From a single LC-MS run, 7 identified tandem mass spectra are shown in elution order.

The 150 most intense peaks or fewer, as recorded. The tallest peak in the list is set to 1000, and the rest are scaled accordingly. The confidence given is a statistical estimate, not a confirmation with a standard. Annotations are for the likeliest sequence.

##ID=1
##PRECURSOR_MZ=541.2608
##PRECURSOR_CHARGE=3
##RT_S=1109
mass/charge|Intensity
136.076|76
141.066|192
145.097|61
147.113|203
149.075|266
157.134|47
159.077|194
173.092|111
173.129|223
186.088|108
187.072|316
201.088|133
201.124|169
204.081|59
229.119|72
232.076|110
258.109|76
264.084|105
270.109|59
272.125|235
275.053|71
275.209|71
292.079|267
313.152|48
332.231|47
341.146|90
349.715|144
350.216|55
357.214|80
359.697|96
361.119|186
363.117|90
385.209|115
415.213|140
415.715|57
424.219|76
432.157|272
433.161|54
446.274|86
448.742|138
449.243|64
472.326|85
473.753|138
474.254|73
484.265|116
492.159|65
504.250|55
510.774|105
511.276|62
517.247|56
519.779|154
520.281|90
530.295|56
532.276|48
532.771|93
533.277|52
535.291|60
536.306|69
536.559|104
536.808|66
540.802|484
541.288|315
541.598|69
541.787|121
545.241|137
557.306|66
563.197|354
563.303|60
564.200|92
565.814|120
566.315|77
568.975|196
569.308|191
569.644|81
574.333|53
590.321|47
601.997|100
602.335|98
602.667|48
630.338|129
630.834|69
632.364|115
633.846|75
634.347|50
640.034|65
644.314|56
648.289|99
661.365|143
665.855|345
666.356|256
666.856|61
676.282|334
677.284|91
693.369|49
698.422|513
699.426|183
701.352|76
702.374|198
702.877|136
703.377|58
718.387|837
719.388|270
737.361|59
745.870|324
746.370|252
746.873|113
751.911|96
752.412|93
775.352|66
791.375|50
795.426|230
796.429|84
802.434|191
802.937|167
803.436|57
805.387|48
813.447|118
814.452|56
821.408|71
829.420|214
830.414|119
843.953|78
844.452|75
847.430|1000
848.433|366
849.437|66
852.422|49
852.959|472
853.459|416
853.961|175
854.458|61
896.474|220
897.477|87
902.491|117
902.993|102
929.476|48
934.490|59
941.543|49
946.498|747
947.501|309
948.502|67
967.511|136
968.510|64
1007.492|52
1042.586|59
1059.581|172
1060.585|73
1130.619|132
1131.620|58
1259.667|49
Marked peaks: y(1) +K 147.113, y(2) +K 275.209, y(3) +G 332.231, y(4) +N 446.274, y(5) +Q 574.333, y(6) +S 661.365, y(7) +G 718.387, y(7) 2+ 359.697, y(8) +E 847.430, y(8) 2+ 424.219, y(9) +V 946.498, y(9) 2+ 473.753, y(10) +I 1059.581, y(10) 2+ 530.295, y(11) +A 1130.619, y(11) 2+ 565.814, y(12) +E 1259.667, y(12) 2+ 630.338, y(13) 2+ +A 665.855, y(14) 2+ +C[Carbamidomethyl] 745.870, b(2) +MC[Carbamidomethyl] 292.079, b(3) +A 363.117, b(4) +E 492.159, b(5) +A 563.197, b(6) +I 676.282, b(7) +V 775.352, y(5)-NH3 557.306, y(8)-H2O 829.420, y(8)-H2O 2+ 415.213, y(9)-NH3 929.476, y(14)-NH3 2+ 737.361, a(2) 264.084, a(6) 648.289, internal-AE-CO 173.092, internal-AE 201.088, internal-VE-CO 201.124, internal-C[Carbamidomethyl]A-CO 204.081, internal-VE 229.119, internal-C[Carbamidomethyl]A 232.076, internal-AEA 272.125, internal-C[Carbamidomethyl]AE 361.119, internal-AEAI 385.209, internal-C[Carbamidomethyl]AEA 432.157, y(8)-H2O 2+ iso1 415.715, internal-C[Carbamidomethyl]AEA iso1 433.161, y(9) 2+ iso1 474.254, b(5) iso1 564.200, y(11) 2+ iso1 566.315, y(12) 2+ iso1 630.834, y(13) 2+ iso1 666.356, y(13) 2+ iso2 666.856, b(6) iso1 677.284, y(7) iso1 719.388, y(14) 2+ iso1 746.370, y(14) 2+ iso2 746.873, y(8) iso1 848.433, y(8) iso2 849.437, y(9) iso1 947.501, y(9) iso2 948.502, y(10) iso1 1060.585, y(11) iso1 1131.620
Peptide: MC[Carbamidomethyl]AEAIVEGSQNGKK, secure
Molecular formula: C65H112N20O24S2 | Calculated monoisotopic mass: 1620.7600 Da | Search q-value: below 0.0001 | Species: Arabidopsis thaliana
Probably co-isolated: ADATVTTVHSHTKDPEAIIR/4 at m/z 541.28, with b(2) 187.072, b(3) 258.109, y(4) 472.326, y(6) 698.422, y(7) 813.447, y(8) 941.543

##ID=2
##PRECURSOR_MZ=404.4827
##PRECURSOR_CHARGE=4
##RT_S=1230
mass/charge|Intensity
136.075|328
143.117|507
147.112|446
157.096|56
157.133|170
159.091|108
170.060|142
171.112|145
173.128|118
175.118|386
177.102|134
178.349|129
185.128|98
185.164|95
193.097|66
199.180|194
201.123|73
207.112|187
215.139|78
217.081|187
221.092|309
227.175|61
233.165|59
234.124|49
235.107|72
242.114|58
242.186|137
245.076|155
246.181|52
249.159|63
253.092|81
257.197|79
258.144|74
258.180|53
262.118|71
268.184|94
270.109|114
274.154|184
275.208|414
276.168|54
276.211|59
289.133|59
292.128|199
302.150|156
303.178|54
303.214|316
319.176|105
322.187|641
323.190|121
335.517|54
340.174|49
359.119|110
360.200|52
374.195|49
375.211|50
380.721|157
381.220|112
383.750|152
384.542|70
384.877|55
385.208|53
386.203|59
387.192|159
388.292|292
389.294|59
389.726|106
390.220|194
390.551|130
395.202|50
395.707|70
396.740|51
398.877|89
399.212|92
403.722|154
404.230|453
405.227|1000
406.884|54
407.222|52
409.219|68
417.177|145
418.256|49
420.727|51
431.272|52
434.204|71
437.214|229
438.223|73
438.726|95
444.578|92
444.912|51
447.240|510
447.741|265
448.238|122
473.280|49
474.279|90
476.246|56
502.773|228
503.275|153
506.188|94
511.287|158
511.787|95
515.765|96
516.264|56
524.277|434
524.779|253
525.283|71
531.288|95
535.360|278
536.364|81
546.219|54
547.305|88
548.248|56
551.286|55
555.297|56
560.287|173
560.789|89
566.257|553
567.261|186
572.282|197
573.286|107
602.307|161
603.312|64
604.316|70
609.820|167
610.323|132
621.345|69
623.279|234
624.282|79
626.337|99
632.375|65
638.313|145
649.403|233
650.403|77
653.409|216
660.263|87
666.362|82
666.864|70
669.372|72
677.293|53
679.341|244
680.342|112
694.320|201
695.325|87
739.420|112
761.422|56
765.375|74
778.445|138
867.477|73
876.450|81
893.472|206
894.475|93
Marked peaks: y(1) +R 175.118, y(2) +K 303.214, y(4) +HD 555.297, y(5) +A 626.337, y(6) +L 739.420, y(7) +Q 867.477, y(8) 2+ +H 502.773, y(8) 3+ 335.517, y(9) 2+ +D 560.287, y(10) 2+ +V 609.820, y(10) 3+ 406.884, y(11) 2+ +L 666.362, y(11) 3+ 444.578, b(2) +GL 171.112, y(9)-H2O 2+ 551.286, a(2) 143.117, y(10) 3+ iso1 407.222, y(11) 3+ iso1 444.912, y(8) 2+ iso1 503.275, y(9) 2+ iso1 560.789, y(10) 2+ iso1 610.323, y(11) 2+ iso1 666.864
Peptide: GLLLVDHQLAHDKR, secure
Molecular formula: C71H119N23O20 | Calculated monoisotopic mass: 1613.9002 Da | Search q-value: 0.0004

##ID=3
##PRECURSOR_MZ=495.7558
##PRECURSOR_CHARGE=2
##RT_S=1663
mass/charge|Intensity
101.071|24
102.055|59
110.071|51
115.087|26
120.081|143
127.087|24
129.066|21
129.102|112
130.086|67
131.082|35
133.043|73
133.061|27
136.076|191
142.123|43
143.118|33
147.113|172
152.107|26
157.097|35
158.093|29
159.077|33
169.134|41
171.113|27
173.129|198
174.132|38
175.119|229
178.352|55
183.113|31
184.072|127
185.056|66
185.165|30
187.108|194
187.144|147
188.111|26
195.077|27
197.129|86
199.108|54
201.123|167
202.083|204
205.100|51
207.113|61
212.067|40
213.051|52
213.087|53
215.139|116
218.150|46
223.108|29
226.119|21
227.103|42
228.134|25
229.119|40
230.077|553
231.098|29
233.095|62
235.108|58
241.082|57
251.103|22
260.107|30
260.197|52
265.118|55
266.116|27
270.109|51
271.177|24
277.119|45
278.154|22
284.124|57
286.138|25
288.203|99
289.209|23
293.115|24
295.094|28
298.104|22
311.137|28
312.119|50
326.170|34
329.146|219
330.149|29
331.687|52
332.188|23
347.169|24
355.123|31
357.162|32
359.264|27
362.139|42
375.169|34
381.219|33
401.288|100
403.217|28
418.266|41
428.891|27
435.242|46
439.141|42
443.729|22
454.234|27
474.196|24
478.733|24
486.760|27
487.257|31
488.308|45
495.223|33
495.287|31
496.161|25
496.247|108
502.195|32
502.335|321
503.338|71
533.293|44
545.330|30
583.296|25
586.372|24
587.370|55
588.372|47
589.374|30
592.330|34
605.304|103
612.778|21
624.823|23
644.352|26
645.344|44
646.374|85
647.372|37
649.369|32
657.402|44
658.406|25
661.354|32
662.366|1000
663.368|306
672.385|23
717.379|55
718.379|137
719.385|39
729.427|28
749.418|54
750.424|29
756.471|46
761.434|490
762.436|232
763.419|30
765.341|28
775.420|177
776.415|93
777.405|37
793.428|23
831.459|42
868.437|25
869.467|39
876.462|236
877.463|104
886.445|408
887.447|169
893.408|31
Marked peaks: y(1) +R 175.119, y(2) +L 288.203, y(3) +L 401.288, y(4) +T 502.335, y(5) +C[Carbamidomethyl] 662.366, y(5) 2+ 331.687, y(6) +V 761.434, y(6) 2+ 381.219, y(7) +D 876.462, b(2) +ND 230.077, b(3) +V 329.146, y(1)-NH3 158.093, y(2)-NH3 271.177, y(5)-H2O 644.352, y(5)-NH3 645.344, b(2)-H2O 212.067, b(2)-NH3 213.051, b(3)-H2O 311.137, b(3)-NH3 312.119, a(2) 202.083, internal-TL-CO 187.144, internal-TL-H2O 197.129, internal-TL 215.139, internal-VC[Carbamidomethyl] 260.107, internal-C[Carbamidomethyl]TL-H2O 357.162, internal-C[Carbamidomethyl]TL 375.169, imm(C(cam)) 133.043, y(2) iso1 289.209, b(3) iso1 330.149, y(5) 2+ iso1 332.188, y(4) iso1 503.338, y(5) iso1 663.368, y(6) iso1 762.436, y(7) iso1 877.463
Peptide: NDVC[Carbamidomethyl]TLLR, secure
Molecular formula: C40H71N13O14S | Calculated monoisotopic mass: 989.4964 Da | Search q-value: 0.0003

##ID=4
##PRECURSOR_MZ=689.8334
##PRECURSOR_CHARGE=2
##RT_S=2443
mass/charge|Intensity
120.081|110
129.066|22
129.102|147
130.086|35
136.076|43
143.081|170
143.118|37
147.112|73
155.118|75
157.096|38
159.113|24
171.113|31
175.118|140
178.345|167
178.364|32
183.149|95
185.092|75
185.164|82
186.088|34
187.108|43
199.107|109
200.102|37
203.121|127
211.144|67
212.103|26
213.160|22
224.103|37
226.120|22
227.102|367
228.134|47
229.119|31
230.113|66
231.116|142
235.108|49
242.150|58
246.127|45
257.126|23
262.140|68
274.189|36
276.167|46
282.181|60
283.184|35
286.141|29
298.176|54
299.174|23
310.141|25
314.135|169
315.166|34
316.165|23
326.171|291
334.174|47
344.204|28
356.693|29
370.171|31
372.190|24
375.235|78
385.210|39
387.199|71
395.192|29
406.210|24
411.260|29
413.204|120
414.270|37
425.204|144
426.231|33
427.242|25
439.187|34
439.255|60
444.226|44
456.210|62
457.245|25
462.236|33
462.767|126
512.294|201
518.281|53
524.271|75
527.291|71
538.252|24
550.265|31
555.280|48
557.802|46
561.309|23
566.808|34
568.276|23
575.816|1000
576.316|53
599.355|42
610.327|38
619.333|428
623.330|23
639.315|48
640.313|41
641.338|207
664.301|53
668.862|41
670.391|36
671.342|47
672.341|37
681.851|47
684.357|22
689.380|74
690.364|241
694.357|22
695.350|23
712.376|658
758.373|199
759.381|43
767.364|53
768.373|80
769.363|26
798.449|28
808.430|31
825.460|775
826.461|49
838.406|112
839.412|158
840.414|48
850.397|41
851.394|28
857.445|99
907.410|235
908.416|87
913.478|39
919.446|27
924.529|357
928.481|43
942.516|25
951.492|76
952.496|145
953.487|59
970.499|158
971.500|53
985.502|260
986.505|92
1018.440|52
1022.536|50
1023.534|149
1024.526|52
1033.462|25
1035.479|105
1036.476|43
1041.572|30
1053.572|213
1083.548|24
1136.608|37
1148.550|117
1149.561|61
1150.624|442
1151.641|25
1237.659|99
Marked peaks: y(1) +R 175.118, y(3) +PD 387.199, y(4) +Y 550.265, y(5) +N 664.301, y(6) +W 850.397, y(7) +G 907.410, y(8) +Q 1035.479, y(9) +L 1148.550, b(2) +VM 231.116, b(3) +L 344.204, y(3)-NH3 370.171, y(8)-NH3 1018.440, a(2) 203.121, imm(Y) 136.076, y(6) iso1 851.394, y(7) iso1 908.416, y(8) iso1 1036.476, y(9) iso1 1149.561
Peptide: VMLQGWNYPDR, probable
Molecular formula: C62H91N17O17S | Calculated monoisotopic mass: 1377.6500 Da | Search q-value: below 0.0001
Probably co-isolated: KVSVGQAQDGIGAVSFVYDK/3 at m/z 690.03, with y(1) 147.112, y(2) 262.140, b(4) 414.270, y(3) 425.204, y(4) 524.271, b(6) 599.355, b(7) 670.391, y(5) 671.342, y(6) 758.373, b(8) 798.449, y(7) 857.445, b(9) 913.478, y(8) 928.481, b(10) 970.499, y(9) 985.502

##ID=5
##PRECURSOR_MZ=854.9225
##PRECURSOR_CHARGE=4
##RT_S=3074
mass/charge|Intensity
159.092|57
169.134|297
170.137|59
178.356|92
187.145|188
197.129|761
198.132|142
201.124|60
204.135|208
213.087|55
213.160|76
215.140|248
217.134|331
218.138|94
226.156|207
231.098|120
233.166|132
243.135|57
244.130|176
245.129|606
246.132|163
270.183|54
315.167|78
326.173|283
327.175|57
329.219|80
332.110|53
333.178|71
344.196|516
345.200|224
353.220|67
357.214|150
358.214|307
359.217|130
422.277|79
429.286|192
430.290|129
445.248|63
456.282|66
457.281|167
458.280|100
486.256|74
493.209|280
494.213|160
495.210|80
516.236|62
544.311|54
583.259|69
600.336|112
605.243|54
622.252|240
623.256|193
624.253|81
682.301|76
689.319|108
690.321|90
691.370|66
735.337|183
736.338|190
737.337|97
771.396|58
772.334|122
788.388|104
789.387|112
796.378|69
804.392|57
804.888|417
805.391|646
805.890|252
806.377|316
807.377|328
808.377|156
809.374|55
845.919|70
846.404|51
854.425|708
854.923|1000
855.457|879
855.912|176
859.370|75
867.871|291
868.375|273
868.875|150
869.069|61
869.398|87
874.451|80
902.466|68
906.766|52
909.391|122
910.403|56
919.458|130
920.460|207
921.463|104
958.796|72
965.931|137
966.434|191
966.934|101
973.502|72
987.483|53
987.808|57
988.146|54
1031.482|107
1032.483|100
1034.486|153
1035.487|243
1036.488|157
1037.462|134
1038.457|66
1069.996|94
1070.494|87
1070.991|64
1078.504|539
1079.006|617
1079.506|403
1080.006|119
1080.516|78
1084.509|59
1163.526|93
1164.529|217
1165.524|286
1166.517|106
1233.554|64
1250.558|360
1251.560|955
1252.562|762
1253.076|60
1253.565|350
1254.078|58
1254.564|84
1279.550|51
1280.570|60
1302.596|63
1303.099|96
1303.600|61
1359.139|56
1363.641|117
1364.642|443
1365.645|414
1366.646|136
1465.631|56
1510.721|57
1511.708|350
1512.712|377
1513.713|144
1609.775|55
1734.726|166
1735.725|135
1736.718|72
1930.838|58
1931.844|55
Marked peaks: y(6) 772.334, y(7) +H 909.391, y(9) +GA 1037.462, y(11) +GA 1165.524, y(11) 2+ 583.259, y(12) +N 1279.550, y(13) +W 1465.631, y(16) +PGD 1734.726, y(16) 2+ 867.871, y(18) +PV 1930.838, y(18) 2+ 965.931, y(20) 2+ +PK 1078.504, y(24) 2+ 1302.596, y(25) 2+ +I 1359.139, y(28) 3+ +SGV 987.483, b(2) +IT 215.140, y(3)-H2O 2+ 159.092, y(16)-NH3 2+ 859.370, y(20)-NH3 2+ 1069.996, b(2)-H2O 197.129, b(3)-H2O 326.173, a(2) 187.145, parent 4+ 854.923, internal-SGV 244.130, internal-GVI 270.183, internal-ISGV 357.214, internal-PKPV 422.277, b(2)-H2O iso1 198.132, b(3)-H2O iso1 327.175, y(16) 2+ iso1 868.375, y(16) 2+ iso2 868.875, y(18) 2+ iso1 966.434, y(18) 2+ iso2 966.934, y(9) iso1 1038.457, y(20)-NH3 2+ iso1 1070.494, y(20)-NH3 2+ iso2 1070.991, y(20) 2+ iso1 1079.006, y(20) 2+ iso2 1079.506, y(20) 2+ iso3 1080.006, y(11) iso1 1166.517, y(24) 2+ iso1 1303.099, y(24) 2+ iso2 1303.600, y(16) iso1 1735.725, y(16) iso2 1736.718, y(18) iso1 1931.844
Peptide: ITEISGVIVSFDPKPVPGDWNGAGAHC[Carbamidomethyl]NYSTK, probable
Molecular formula: C152H230N40O48S | Calculated monoisotopic mass: 3415.6507 Da | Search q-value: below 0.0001 | Species: Arabidopsis thaliana
Probably co-isolated: VPFISEDIALEC[Carbamidomethyl]EGK/2 at m/z 853.92, with y(2) 204.135, y(3) 333.178, b(3) 344.196, b(4) 457.281, y(4) 493.209, b(5) 544.311, y(5) 622.252, y(6) 735.337, b(7) 788.388, y(7) 806.377, y(8) 919.458, y(9) 1034.486, y(10) 1163.526, y(11) 1250.558, y(12) 1363.641, y(13) 1510.721

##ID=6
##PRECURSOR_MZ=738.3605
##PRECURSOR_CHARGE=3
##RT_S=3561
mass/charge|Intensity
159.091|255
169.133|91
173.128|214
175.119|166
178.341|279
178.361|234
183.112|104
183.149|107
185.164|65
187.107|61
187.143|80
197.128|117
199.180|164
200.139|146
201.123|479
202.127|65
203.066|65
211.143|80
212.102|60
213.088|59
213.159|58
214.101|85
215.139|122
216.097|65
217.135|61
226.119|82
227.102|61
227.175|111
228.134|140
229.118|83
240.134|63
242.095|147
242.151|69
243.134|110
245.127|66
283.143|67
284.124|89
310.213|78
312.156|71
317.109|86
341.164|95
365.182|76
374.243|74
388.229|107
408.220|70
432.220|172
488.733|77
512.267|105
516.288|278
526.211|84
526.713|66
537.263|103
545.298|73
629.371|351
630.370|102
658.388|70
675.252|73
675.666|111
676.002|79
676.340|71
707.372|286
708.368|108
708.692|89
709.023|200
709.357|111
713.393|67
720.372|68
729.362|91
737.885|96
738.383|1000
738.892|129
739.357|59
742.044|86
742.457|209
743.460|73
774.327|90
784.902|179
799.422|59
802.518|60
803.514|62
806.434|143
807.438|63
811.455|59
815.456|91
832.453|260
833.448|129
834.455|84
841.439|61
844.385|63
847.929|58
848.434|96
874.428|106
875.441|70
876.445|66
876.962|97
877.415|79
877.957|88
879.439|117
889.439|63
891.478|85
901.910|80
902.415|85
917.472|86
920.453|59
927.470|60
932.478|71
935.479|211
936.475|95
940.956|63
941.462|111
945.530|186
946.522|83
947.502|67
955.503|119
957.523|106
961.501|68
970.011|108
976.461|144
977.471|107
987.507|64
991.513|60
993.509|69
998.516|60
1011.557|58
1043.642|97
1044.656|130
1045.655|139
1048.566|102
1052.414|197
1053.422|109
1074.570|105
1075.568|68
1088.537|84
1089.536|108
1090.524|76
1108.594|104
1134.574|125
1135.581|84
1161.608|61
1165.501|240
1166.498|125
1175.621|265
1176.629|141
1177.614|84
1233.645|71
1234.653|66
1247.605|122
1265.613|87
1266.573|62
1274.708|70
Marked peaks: y(3) +NFK 408.220, y(4) +E 537.263, y(6) +GI 707.372, y(7) +V 806.434, y(8) +E 935.479, y(9) +I 1048.566, y(12) 2+ +YDL 720.372, b(5) 675.252, b(6) +V 774.327, b(8) +YD 1052.414, b(9) +L 1165.501, y(8)-H2O 917.472, y(7) iso1 807.438, y(8) iso1 936.475, b(8) iso1 1053.422, b(9) iso1 1166.498
Peptide: MYDHQVYDLIEVGIENFK, probable
Molecular formula: C101H149N23O31S | Calculated monoisotopic mass: 2212.0511 Da | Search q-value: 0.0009

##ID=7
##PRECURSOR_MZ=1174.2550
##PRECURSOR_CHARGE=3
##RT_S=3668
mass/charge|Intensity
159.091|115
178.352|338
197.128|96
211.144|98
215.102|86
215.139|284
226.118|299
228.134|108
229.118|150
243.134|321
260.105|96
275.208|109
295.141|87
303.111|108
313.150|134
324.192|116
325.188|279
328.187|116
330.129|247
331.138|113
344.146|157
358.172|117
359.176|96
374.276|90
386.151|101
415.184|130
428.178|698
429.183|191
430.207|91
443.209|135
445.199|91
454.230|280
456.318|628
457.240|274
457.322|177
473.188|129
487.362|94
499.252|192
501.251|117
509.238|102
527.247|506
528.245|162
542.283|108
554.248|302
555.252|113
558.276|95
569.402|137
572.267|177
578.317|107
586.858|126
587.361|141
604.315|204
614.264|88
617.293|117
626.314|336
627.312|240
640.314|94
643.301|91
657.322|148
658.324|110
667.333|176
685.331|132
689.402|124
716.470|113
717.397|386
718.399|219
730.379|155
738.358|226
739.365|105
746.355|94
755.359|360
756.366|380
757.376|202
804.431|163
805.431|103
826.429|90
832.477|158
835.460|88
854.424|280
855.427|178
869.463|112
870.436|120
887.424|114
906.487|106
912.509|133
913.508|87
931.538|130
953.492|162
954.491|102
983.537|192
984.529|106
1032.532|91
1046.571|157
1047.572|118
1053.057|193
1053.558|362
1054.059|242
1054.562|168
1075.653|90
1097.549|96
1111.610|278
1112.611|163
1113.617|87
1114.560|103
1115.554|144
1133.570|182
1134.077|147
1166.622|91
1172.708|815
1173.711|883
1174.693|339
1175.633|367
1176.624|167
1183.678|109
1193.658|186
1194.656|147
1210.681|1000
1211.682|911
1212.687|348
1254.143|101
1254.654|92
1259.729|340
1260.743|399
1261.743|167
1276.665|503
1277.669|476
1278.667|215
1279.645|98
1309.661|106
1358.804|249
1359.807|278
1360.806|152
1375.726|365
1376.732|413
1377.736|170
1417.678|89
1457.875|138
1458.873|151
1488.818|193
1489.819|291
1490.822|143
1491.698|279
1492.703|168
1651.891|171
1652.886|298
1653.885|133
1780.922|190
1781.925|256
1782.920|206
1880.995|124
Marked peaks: y(2) +KK 275.208, y(3) +V 374.276, y(4) +I 487.362, y(7) +SEE 832.477, y(8) +V 931.538, y(9) +D 1046.571, y(11) +TE 1276.665, y(12) +V 1375.726, y(13) +L 1488.818, y(14) +Y 1651.891, y(14) 2+ 826.429, y(15) +E 1780.922, y(18) 2+ +PQV 1053.057, b(2) +EL 243.134, b(5) +VDD 572.267, b(6) +L 685.331, b(7) +A 756.366, b(8) +M 887.424, b(10) +QV 1114.560, b(3)-H2O 324.192, b(5)-H2O 554.248, b(6)-H2O 667.333, b(7)-H2O 738.358, a(2) 215.139, internal-AAC[Carbamidomethyl] 303.111, internal-PQV 325.188, internal-LVD 328.187, internal-VDD 330.129, internal-DDL 344.146, internal-MQV 359.176, internal-C[Carbamidomethyl]PQ 386.151, internal-DDLA 415.184, internal-PQVE 454.230, internal-PQVEY 617.293, internal-PQVEYL 730.379, b(5)-H2O iso1 555.252, b(7)-H2O iso1 739.365, b(7) iso1 757.376, y(9) iso1 1047.572, y(18) 2+ iso1 1053.558, y(18) 2+ iso2 1054.059, y(18) 2+ iso3 1054.562, y(11) iso1 1277.669, y(11) iso2 1278.667, y(12) iso1 1376.732, y(12) iso2 1377.736, y(13) iso1 1489.819, y(13) iso2 1490.822, y(14) iso1 1652.886, y(14) iso2 1653.885, y(15) iso1 1781.925, y(15) iso2 1782.920
Peptide: ELVDDLAMQVAAC[Carbamidomethyl]PQVEYLVTEDVSEEIVKK, secure
Molecular formula: C153H250N36O54S2 | Calculated monoisotopic mass: 3519.7365 Da | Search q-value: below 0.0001
Probably co-isolated: KIVNTLNEAQVPSQDVVEVVVSPPYVFLPLVK/3 at m/z 1174.33, with y(4) 456.318, y(5) 569.402, y(6) 716.470, b(8) 912.509, y(9) 1075.653, b(10) 1111.610, y(10) 1172.708, b(11) 1210.681, y(12) 1358.804, y(13) 1457.875

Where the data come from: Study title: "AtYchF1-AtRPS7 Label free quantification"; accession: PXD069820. Sample organism: Arabidopsis thaliana. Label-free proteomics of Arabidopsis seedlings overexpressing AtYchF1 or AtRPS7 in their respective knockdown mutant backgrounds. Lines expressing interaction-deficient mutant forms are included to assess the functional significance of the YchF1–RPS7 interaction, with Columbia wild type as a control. The digesting enzyme was trypsin. Data were collected with HCD fragmentation on Orbitrap Fusion Lumos.